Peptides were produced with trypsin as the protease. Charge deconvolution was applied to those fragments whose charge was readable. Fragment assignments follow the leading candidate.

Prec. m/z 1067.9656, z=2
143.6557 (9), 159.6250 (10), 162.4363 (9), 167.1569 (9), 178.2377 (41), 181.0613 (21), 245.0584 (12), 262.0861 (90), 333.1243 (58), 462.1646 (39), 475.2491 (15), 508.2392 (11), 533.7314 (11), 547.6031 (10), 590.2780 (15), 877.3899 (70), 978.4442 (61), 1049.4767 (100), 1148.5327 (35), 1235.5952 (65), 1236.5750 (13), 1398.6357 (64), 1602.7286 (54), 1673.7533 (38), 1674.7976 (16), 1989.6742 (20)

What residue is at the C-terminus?
Lysine, written K.

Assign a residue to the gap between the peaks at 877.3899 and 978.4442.
Measured gap 101.0543 versus residue mass 101.0477: a match to threonine (T).

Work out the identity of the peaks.
y_5 = 475.2491 | y_6 +D = 590.2780 | y_9 +GTE = 877.3899 | y_10 +T = 978.4442 | y_11 +A = 1049.4767 | y_12 +V = 1148.5327 | y_14 +YS = 1398.6357 | y_16 +GF = 1602.7286 | y_17 +A = 1673.7533 | b_2 +NM[+15.9949] = 262.0861 | b_3 +A = 333.1243 | b_4 +E = 462.1646 | b_2-NH3 = 245.0584

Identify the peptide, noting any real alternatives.
* NM[+15.9949]AEAGFYSVATGTEDADAAK (high, 99%)

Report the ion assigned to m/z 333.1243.
The ion b_3 gives the peak at m/z 333.1243; it corresponds to the first 3 residues (NMA), charge 1+.

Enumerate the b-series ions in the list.
b2, b3 and b4.

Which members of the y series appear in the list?
y5, y6, y9, y10, y11, y12, y14, y16 and y17.